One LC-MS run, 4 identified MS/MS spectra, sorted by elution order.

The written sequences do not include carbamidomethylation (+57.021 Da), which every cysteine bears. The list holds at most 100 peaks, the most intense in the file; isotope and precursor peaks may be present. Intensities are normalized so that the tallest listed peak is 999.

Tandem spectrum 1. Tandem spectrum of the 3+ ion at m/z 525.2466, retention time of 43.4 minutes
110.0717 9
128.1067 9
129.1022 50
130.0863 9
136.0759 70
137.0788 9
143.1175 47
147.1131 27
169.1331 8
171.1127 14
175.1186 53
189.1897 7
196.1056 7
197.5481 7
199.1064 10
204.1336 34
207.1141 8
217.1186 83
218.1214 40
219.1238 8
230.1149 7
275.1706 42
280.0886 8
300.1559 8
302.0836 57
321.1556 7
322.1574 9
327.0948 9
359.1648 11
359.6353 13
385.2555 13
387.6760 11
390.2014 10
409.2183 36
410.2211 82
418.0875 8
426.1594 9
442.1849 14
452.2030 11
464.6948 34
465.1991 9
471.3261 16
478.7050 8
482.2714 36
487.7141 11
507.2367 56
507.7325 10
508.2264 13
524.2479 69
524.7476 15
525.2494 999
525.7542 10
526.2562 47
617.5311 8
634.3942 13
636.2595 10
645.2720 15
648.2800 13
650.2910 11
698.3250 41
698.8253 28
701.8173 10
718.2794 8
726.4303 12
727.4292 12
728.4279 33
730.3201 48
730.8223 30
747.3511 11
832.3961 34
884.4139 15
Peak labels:
147.1131 y1
204.1336 y2
275.1706 y3
390.2014 y4
648.2800 y6
747.3511 y7
884.4139 y8
645.2720 y11^2
701.8173 y12^2
730.3201 y13^2
171.1127 b2
129.1022 y1-18
130.0863 y1-17
636.2595 y11-18^2
698.3250 y13-64^2
143.1175 a2
300.1559 int(GIE)
110.0717 imm. H
698.8253 y13-64^2 iso1
730.8223 y13^2 iso1
Peptide call: IGIEEM[Oxidation]HVEEDAGK via the M+1 peak - 99%
Formula: C65H105N17O26S

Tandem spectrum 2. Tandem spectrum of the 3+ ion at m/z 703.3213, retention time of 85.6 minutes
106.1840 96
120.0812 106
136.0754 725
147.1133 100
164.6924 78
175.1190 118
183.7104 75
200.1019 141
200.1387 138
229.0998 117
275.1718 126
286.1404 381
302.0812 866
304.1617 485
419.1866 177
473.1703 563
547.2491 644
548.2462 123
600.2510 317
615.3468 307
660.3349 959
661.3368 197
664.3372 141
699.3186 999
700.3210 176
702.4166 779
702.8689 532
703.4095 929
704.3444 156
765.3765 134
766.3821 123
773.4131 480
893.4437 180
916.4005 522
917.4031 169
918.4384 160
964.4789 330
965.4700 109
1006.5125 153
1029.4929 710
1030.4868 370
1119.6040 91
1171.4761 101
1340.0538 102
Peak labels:
175.1190 y1
304.1617 y2
419.1866 y3
547.2491 y4
660.3349 y5
773.4131 y6
600.2510 b5
699.3186 b6
1171.4761 b10
229.0998 int(PM)
473.1703 int(PMED)
120.0812 imm. F
136.0754 imm. Y
661.3368 y5 iso1
700.3210 b6 iso1
Peptide call: NSHNFVPMEDYLIQDER via the M+1 peak - 99%
Formula: C91H135N25O31S

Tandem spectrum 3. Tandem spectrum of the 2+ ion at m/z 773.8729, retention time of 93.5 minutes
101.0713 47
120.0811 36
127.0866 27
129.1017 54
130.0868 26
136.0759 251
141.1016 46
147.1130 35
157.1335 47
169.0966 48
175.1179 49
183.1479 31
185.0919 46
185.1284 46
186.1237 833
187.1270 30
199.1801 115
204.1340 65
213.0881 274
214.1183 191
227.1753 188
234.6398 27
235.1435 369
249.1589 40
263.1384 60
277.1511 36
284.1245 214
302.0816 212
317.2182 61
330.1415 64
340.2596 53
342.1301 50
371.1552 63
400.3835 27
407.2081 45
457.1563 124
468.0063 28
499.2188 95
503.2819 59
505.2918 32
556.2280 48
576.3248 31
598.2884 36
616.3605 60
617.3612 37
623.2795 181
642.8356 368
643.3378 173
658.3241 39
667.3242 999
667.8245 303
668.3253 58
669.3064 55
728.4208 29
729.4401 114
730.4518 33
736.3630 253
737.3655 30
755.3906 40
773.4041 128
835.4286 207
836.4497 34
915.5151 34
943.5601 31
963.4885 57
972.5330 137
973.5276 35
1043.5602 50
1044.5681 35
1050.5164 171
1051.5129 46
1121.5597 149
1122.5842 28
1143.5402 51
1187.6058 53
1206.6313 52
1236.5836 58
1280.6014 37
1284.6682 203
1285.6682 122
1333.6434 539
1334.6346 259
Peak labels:
175.1179 y1
407.2081 y3
623.2795 y5
736.3630 y6
835.4286 y7
963.4885 y8
1050.5164 y9
1121.5597 y10
1236.5836 y11
1333.6434 y12
667.3242 y12^2
214.1183 b2
658.3241 y12-18^2
186.1237 a2
185.0919 int(PD-28)
213.0881 int(PD)
284.1245 int(PDA)
371.1552 int(PDAS)
101.0713 imm. Q
187.1270 a2 iso1
667.8245 y12^2 iso1
668.3253 y12^2 iso2
737.3655 y6 iso1
1051.5129 y9 iso1
Peptide call: NVPDASQVLSEMTR - 90%
Formula: C63H107N19O24S

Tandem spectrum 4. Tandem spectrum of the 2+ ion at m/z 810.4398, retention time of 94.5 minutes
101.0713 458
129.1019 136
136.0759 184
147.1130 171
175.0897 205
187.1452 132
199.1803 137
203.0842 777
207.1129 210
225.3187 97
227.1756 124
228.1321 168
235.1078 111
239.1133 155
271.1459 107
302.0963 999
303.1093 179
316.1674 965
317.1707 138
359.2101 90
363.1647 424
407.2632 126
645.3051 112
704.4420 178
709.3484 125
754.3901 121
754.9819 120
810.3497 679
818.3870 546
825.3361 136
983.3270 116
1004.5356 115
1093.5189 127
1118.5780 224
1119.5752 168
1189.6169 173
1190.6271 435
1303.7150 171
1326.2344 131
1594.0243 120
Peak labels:
147.1130 y1
407.2632 y3
1004.5356 y9
1118.5780 y10
1189.6169 y11
203.0842 b2
316.1674 b3
129.1019 y1-18
175.0897 a2
317.1707 b3 iso1
1119.5752 y10 iso1
1190.6271 y11 iso1
Peptide call: AMILANGENPSIIFK via the M+2 peak - 99%
Formula: C73H120N18O21S

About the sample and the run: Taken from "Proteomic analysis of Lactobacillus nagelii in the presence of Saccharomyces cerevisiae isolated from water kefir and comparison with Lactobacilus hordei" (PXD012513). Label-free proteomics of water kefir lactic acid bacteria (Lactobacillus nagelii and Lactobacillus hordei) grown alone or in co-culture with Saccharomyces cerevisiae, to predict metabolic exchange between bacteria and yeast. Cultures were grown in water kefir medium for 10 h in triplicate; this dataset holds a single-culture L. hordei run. The digesting enzyme was trypsin. Setup: Q Exactive HF, HCD.